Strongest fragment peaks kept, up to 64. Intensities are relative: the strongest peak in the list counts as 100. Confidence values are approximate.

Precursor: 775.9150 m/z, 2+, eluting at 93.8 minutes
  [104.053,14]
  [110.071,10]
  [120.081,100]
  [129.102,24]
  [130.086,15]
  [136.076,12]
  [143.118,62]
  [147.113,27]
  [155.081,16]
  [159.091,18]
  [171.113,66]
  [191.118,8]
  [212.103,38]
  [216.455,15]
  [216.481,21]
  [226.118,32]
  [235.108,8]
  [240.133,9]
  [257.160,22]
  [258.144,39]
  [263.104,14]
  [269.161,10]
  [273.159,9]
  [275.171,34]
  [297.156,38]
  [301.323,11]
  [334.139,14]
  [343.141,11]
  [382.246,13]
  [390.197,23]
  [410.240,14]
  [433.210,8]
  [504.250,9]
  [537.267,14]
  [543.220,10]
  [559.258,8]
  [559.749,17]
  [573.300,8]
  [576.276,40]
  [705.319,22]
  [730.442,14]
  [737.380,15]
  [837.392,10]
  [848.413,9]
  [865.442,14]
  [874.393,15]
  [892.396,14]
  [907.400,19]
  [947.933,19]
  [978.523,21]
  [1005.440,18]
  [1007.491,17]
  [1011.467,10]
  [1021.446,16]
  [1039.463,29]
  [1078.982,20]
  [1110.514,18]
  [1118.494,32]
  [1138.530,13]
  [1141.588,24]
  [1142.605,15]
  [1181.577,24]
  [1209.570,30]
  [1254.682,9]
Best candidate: PGAALYLQSIGEGFK
Conf.: 99%
Mods: none; Formula: C72H111N17O21; Monoisotopic mass: 1549.8140 Da; Precursor error: +0.9 ppm; Explained intensity: 36%; Bond coverage: 9 of 14; Precursor neutral mass: 1549.815 Da; Order taken from the database: P1-G2, S9-I10, G11-F14
What each peak is: 120.081 -> imm F, 129.102 -> y1-H2O, 130.086 -> y1-NH3, 136.076 -> imm Y, 147.113 -> y1, 155.081 -> b2, 226.118 -> b3, 240.133 -> int(SIG-H2O), 258.144 -> int(SIG), 269.161 -> a4, 297.156 -> b4, 334.139 -> int(EGF), 382.246 -> a5, 410.240 -> b5, 537.267 -> y5, 573.300 -> b6, 737.380 -> y7, 848.413 -> y8-NH3, 865.442 -> y8, 978.523 -> y9, 1141.588 -> y10, 1254.682 -> y11

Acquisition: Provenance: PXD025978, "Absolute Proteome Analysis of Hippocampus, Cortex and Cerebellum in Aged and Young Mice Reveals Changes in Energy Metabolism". Sample: Mus musculus. Experimental condition: strain: C57BL/10J; extract: SDS lysate, MED FASP LysC and trypsin digest. The digesting enzyme was trypsin. The instrument was Q Exactive HF, and the fragmentation method was HCD.